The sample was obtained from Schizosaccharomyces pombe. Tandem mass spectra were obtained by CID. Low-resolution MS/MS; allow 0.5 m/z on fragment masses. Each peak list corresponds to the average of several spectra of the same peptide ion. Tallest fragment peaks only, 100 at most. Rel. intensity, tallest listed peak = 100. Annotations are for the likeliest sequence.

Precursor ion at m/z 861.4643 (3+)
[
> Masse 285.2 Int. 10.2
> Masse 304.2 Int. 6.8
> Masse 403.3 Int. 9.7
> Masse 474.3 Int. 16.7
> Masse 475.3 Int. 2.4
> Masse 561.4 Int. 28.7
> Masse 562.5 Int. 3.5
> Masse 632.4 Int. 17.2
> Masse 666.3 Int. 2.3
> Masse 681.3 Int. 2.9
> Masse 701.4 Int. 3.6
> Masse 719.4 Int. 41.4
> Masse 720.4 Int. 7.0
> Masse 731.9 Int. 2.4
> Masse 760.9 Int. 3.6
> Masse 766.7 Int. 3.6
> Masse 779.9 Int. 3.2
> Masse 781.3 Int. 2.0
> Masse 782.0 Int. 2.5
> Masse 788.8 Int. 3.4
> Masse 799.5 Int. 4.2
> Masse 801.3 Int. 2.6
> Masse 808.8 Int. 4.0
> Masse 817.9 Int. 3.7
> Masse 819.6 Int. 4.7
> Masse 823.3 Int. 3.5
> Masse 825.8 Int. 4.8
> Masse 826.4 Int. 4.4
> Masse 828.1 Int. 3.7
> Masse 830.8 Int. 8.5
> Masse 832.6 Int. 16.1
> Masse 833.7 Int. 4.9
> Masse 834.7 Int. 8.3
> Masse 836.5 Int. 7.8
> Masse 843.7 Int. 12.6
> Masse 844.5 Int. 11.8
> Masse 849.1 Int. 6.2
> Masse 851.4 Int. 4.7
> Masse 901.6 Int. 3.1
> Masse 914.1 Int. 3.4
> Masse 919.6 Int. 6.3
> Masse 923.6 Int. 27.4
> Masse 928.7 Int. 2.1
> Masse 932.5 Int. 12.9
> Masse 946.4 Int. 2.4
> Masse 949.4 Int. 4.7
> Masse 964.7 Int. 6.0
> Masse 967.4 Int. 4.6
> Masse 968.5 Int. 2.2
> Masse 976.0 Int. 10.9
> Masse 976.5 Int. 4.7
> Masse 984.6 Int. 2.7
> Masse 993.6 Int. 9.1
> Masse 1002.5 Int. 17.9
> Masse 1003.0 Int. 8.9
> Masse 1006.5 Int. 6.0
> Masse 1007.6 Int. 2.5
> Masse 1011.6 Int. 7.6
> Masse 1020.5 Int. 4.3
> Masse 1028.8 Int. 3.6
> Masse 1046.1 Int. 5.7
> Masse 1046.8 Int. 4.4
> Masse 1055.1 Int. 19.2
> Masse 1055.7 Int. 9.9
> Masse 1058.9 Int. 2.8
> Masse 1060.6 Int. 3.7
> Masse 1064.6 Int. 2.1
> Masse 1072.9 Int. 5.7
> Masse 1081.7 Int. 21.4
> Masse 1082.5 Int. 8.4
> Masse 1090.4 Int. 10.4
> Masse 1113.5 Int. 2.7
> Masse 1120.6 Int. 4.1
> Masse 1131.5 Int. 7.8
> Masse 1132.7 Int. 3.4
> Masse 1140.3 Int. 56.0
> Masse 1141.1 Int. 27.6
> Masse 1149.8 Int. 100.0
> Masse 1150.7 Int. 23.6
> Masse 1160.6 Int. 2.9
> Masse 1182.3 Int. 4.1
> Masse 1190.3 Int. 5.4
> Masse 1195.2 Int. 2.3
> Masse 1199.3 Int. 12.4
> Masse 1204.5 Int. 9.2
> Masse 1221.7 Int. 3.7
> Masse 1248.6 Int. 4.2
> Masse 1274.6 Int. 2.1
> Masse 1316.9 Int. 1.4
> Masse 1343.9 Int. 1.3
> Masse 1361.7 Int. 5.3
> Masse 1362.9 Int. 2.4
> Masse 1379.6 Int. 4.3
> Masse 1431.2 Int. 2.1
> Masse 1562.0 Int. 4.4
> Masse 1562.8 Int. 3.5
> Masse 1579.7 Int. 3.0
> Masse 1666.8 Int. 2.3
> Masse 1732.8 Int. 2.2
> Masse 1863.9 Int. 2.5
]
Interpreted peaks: 304.2 = y2, 403.3 = y3, 474.3 = y4, 561.4 = y5, 632.4 = y6, 719.4 = y7, 919.6 = y9, 1006.5 = y10, 1120.6 = y11, 1221.7 = y12, 782.0 = y15^2, 1149.8 = y23^2, 1199.3 = y24^2, 285.2 = b3, 836.5 = b9, 976.0 = b20^2, 1011.6 = b21^2, 1055.1 = b22^2, 1090.4 = b23^2, 1140.3 = b24^2, 701.4 = y7-H2O, 901.6 = y9-H2O, 1343.9 = b14-H2O, 1046.1 = b22-H2O^2, 1081.7 = b23-H2O^2, 832.6 = y8 or b17^2, 923.6 = y18^2 or b19-H2O^2, 932.5 = b19^2 or b10-NH3, 1002.5 = b21-H2O^2 or b11-H2O, 1204.5 = b25^2 or y12-NH3, 475.3 = y4 M+1, 562.5 = y5 M+1, 1007.6 = y10 M+1
Assignment: NAVPNAVAVLADILTNSSISASAVER
Match confidence: 99%
Other possibilities: none
Mods: none
Backbone bonds with an ion: 14 of 25
From protein: Probable mitochondrial-processing peptidase subunit beta (qcr1, Q9P7X1)
Organism: Schizosaccharomyces pombe
Residues whose order the peaks leave open: N1-A2, P4-V9, L10-A11, D12-L14, S18-I19, E25-R26